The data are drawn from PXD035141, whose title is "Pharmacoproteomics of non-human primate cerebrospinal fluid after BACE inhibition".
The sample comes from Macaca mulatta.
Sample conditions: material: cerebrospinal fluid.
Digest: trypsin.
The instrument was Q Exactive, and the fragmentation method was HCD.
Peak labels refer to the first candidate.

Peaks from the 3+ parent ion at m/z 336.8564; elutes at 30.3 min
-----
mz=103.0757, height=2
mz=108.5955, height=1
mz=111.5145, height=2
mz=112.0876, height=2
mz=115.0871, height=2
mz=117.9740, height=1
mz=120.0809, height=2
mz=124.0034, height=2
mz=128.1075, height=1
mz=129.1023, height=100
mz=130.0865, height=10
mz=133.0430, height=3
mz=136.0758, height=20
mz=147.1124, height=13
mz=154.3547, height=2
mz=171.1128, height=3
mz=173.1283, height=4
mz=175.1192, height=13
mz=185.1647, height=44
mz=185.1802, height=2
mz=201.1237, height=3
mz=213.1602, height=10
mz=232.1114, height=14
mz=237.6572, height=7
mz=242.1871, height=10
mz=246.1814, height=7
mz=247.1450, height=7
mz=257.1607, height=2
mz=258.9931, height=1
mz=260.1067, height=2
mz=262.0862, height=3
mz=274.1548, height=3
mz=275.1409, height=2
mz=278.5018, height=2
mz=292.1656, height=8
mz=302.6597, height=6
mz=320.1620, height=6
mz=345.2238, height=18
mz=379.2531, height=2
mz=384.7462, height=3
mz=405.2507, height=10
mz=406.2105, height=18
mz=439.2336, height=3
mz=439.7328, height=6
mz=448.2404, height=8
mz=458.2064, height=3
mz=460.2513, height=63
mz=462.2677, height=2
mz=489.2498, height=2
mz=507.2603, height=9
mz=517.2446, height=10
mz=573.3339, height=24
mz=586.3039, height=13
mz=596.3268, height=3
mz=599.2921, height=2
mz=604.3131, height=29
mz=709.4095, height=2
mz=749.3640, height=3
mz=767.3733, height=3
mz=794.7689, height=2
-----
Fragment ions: 129.1023 (y(1)-H2O), 604.3131 (y(5)), 136.0758 (imm Y), 406.2105 (y(3)), 147.1124 (y(1)), 586.3039 (y(5)-H2O), 405.2507 (b(3)), 130.0865 (y(1)-NH3), 242.1871 (b(2)), 507.2603 (y(4)), 448.2404 (y(7)^2), 246.1814 (y(2)), 302.6597 (y(5)^2), 439.2336 (y(7)-H2O^2), 767.3733 (y(6)), 133.0430 (imm C(cam)), 749.3640 (y(6)-H2O), 458.2064 (internal PTC[+57.0215]V), 489.2498 (y(4)-H2O)
Peptide: LKYPTC[+57.0215]VK (prob. 0.99)
Modifications: carbamidomethylation on C6
Molecular formula: C46H77N11O12S
Monoisotopic mass: 1007.5474 Da
Cleavages seen: 7 of 7
Measured neutral mass: 1007.547 Da